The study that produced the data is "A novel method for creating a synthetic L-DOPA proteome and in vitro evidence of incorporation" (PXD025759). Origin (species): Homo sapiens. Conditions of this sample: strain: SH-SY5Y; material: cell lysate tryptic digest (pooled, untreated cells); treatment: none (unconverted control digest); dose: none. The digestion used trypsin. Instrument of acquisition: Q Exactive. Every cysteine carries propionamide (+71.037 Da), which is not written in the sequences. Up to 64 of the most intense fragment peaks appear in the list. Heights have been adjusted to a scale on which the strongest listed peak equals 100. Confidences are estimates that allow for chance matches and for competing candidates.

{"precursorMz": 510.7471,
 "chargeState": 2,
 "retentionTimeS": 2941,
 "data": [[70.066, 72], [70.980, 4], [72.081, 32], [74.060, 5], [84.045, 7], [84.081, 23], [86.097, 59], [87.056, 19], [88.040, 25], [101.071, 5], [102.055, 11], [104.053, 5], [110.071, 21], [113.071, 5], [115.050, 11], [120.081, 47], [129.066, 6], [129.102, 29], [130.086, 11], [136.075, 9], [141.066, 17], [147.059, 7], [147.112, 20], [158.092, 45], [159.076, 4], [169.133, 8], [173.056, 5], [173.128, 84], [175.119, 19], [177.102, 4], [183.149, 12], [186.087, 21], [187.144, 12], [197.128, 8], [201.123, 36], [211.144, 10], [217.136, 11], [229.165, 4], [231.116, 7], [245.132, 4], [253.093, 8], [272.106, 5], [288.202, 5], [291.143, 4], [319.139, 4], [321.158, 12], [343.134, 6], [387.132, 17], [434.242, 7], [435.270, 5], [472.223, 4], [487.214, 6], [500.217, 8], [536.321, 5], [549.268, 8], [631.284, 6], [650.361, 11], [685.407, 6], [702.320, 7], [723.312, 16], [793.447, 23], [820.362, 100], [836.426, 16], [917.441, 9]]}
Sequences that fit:
1) SLPCDICK | 99%
Mods: only the fixed ones
Bonds covered: 6 of 7
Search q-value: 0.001
Protein: Prosaposin (PSAP, P07602)
Protein positions: 60-67
Neutral mass: 1019.480 Da
Residues the ladder does not order: S1-L2
Interpreted peaks: 820.362 -> y6, 173.128 -> a2, 70.066 -> immonium P, 86.097 -> immonium L/I, 201.123 -> b2, 129.102 -> y1-H2O, 88.040 -> immonium D, 84.081 -> immonium K-NH3, 147.112 -> y1, 387.132 -> int(PCD), 723.312 -> y5, 183.149 -> int(LP-CO), 321.158 -> y2, 130.086 -> y1-NH3, 211.144 -> int(LP), 549.268 -> y4, 500.217 -> int(LPCD), 434.242 -> y3, 272.106 -> int(PC), 472.223 -> b4
Apparently also in the isolation window: NAGENTFLR [z=2] - 175.119 -> y1, 186.087 -> b2, 288.202 -> y2, 435.270 -> y3, 536.321 -> y4, 650.361 -> y5, 836.426 -> y7